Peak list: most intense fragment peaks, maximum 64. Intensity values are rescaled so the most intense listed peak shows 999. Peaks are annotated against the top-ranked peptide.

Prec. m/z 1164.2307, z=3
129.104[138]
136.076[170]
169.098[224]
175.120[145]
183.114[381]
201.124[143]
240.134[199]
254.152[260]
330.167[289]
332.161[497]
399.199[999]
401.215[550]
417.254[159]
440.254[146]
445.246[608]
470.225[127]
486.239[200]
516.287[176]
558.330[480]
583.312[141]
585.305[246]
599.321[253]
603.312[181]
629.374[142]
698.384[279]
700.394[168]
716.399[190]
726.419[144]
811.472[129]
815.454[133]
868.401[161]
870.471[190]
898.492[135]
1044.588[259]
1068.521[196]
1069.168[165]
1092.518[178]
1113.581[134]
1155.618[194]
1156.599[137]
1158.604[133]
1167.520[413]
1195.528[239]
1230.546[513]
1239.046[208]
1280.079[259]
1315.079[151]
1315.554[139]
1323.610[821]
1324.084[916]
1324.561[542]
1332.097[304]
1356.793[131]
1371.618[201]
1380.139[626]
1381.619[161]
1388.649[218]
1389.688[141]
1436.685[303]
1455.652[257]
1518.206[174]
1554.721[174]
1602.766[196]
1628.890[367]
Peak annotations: 175.12 y1, 401.22 y3, 868.40 y7, 470.23 y8 2+, 1167.52 y10, 1455.65 y13, 1554.72 y14, 1230.55 y22 2+, 1280.08 y23 2+, 1323.61 y24 2+, 1380.14 y25 2+, 1436.69 y26 2+, 1518.21 y27 2+, 201.12 b2, 1315.08 y24-NH3 2+, 1371.62 y25-NH3 2+, 183.11 b2-H2O, 254.15 b3-H2O, 136.08 Y immonium
Hits:
- VTAPSYLISVAENDAIEYVSNSPMASENHPER, 0.90
Mods: none
Elemental formula: C150H232N40O54S
Theoretical neutral mass: 3489.6358 Da
Mass error: +9.9 ppm
Explained intensity: 34%
Bond coverage: 14 of 31
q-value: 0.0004
Protein match: Small ribosomal subunit protein uS4 (rps4, A0A7J9PQL4)
Protein's organism: Methanococcus maripaludis
Precursor neutral mass: 3489.670 Da
Residues whose order the peaks leave open: V1-T2, A3-S5, A11-Y18, S20-S22, P23-M24, S26-H29, P30-E31

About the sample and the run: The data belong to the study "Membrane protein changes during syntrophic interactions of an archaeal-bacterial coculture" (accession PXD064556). Organisms in this study: Nitratidesulfovibrio vulgaris str. Hildenborough and Methanococcus maripaludis S2. The sample: treatment: monoculture; material: whole cells; medium: CCMA medium, anaerobic, 37 °C; time: stationary phase. Proteins were subjected to digestion with trypsin. Instrument and fragmentation method: Orbitrap Exploris 480, HCD.